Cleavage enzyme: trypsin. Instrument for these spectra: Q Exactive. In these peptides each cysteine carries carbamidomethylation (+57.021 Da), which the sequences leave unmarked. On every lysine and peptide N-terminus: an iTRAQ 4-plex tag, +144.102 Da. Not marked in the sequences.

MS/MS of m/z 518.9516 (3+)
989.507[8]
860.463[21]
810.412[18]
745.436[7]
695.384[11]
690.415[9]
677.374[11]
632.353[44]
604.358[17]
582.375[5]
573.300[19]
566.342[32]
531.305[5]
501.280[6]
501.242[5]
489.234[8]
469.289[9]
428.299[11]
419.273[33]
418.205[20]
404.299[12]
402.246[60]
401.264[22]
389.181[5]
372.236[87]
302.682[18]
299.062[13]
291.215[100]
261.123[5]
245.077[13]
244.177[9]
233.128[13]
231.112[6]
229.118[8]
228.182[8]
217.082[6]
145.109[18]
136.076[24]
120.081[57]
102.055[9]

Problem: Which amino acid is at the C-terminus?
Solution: Lysine, i.e. K.

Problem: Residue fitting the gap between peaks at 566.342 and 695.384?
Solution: With a residue mass of 129.043, glutamate (E) matches the gap of 129.042.

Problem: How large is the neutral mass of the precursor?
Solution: Mass (neutral) 1553.833 Da, computed as (m/z − 1.00728) × 3.

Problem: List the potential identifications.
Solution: VQPYLDEFQK, near certain, 99%

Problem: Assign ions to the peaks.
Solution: 102.055 is immonium E; 120.081 is immonium F; 136.076 is immonium Y; 145.109 is whole tag; 217.082 is int. DE-CO; 229.118 is int. LD; 233.128 is int. PY-CO; 244.177 is b1; 245.077 is int. DE; 261.123 is int. PY; 291.215 is y1; 372.236 is b2; 389.181 is int. QPY; 401.264 is y2-H2O; 402.246 is y2-NH3; 419.273 is y2; 469.289 is b3; 489.234 is int. PYLD; 566.342 is y3; 604.358 is a4; 632.353 is b4; 677.374 is y4-H2O; 695.384 is y4; 745.436 is b5; 810.412 is y5; 860.463 is b6; 989.507 is b7

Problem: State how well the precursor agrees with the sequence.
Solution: Calc. m/z 518.9517, error -0.2 ppm.

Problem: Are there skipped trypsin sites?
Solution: None were missed.

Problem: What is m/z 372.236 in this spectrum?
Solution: m/z 372.236 corresponds to b2, i.e. the first 2 residues (VQ), charge 1+.

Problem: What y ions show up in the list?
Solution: y1, y2, y3, y4 and y5.